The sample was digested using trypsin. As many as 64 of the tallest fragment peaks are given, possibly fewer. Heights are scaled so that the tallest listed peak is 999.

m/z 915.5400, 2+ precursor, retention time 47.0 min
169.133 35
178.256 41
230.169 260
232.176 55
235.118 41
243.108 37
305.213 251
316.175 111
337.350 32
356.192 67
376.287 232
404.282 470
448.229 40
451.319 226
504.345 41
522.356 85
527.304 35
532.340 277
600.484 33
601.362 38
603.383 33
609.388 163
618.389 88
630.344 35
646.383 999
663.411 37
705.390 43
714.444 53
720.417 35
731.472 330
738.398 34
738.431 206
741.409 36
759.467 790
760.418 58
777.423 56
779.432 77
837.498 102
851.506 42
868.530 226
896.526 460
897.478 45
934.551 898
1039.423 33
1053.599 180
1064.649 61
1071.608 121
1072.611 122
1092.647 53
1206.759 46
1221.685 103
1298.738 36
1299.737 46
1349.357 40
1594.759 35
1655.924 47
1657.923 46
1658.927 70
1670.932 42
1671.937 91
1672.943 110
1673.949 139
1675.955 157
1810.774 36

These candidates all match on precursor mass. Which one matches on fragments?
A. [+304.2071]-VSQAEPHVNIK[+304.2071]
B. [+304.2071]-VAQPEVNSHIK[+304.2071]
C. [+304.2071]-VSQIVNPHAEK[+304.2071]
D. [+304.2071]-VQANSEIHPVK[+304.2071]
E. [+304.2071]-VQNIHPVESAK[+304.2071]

E, namely [+304.2071]-VQNIHPVESAK[+304.2071]. Counting the matched b and y ions gives 2 for A, 3 for B, 2 for C, 5 for D and 15 for E.

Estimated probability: 99%
Labelled peaks: 235.118 internal HP, 243.108 internal QN, 305.213 intact tag, 356.192 internal QNI, 376.287 a1, 404.282 b1, 451.319 y1, 504.345 a2, 522.356 y2, 527.304 y7-H2O 2+, 532.340 b2, 609.388 y3, 618.389 a3, 646.383 b3, 705.390 y10-NH3 2+, 720.417 y4-H2O, 731.472 a4, 738.431 y4, 759.467 b4, 837.498 y5, 868.530 a5, 896.526 b5, 934.551 y6, 1053.599 y7-H2O, 1064.649 a7, 1071.608 y7, 1072.611 y7 13C, 1092.647 b7, 1221.685 b8, 1298.738 y9, 1299.737 y9 13C